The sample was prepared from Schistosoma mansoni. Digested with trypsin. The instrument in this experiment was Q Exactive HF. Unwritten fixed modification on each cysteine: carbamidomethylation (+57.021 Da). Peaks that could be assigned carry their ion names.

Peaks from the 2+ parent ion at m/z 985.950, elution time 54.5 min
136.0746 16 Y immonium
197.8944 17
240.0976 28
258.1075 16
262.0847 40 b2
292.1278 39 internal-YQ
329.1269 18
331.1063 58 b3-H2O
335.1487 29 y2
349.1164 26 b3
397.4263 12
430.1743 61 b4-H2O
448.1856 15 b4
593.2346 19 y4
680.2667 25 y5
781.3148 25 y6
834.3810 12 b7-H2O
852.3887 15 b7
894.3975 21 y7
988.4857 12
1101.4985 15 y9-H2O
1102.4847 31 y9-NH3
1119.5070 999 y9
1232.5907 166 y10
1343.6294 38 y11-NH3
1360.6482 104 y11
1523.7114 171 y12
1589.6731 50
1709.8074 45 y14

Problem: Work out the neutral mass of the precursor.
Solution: 1969.885 Da, which is the difference m/z − 1.00728 multiplied by 2.

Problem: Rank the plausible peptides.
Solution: {"TCSVYQIPQLTSEECR": "99%"}

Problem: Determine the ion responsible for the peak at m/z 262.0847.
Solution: The ion b2 gives the peak at m/z 262.0847; it corresponds to the first 2 residues (TC), charge 1+.

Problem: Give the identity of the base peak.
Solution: m/z 1119.5070: y9, the last 9 residues (PQLTSEECR), charge 1+.

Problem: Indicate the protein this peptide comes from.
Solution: TROVE domain-containing protein (A0A5K4F375), residues 1486 to 1501 (shared; other genes: 2).

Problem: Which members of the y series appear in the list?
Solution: y2, y4, y5, y6, y7, y9, y10, y11, y12 and y14.